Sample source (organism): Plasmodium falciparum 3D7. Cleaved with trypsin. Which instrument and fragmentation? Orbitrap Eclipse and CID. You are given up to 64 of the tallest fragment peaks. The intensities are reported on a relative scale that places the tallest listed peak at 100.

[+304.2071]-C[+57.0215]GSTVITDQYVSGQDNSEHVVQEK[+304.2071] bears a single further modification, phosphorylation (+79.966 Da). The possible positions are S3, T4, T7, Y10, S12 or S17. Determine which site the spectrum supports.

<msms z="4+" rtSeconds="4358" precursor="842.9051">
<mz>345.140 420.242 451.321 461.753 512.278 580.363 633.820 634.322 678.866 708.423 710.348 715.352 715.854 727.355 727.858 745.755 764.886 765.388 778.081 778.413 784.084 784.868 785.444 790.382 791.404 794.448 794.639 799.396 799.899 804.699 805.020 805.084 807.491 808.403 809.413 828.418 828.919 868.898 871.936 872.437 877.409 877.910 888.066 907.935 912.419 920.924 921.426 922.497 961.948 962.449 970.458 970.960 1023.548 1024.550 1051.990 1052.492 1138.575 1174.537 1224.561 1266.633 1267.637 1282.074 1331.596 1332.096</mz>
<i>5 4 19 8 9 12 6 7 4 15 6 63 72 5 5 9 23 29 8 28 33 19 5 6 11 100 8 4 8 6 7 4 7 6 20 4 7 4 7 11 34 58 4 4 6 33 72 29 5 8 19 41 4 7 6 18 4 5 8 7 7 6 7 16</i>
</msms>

The fragment evidence, y9++ at 727.355, y10++ at 784.868 and y12++ at 877.409, agrees with S17 but not with S12. What is seen for y12++ at 877.409, y13++ at 920.924 and y14++ at 970.458 fits S17 and does not fit Y10. With the modification on S17 there is a fit to y12++ at 877.409, y13++ at 920.924 and y14++ at 970.458; with it on T7 there is not. The residue carrying it is S17: [+304.2071]-C[+57.0215]GSTVITDQYVSGQDNS[+79.9663]EHVVQEK[+304.2071].

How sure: 0.99
Ions assigned: 921.426 [y13++ iso1]; 877.910 [y12++ iso1]; 970.960 [y14++ iso1]; 877.409 [y12++]; 920.924 [y13++]; 922.497 [b6]; 809.413 [b5]; 451.321 [y1]; 970.458 [y14++]; 784.868 [y10++]; 708.423 [y3]; 580.363 [y2]; 872.437 [y13-H3PO4++ iso1]; 791.404 [b5-H2O]; 962.449 [y14-NH3++ iso1]; 871.936 [y13-H3PO4++]; 828.919 [y12-H3PO4++ iso1]; 1267.637 [b9 iso1]; 1266.633 [b9]; 807.491 [y4]; 912.419 [y13-NH3++]; 1051.990 [y15++]; 710.348 [b4]; 345.140 [TDQ internal]; 727.858 [y9++ iso1]; 727.355 [y9++]; 961.948 [y14-NH3++]; 828.418 [y12-H3PO4++]; 1023.548 [b7]; 1138.575 [b8]; 868.898 [y12-NH3++]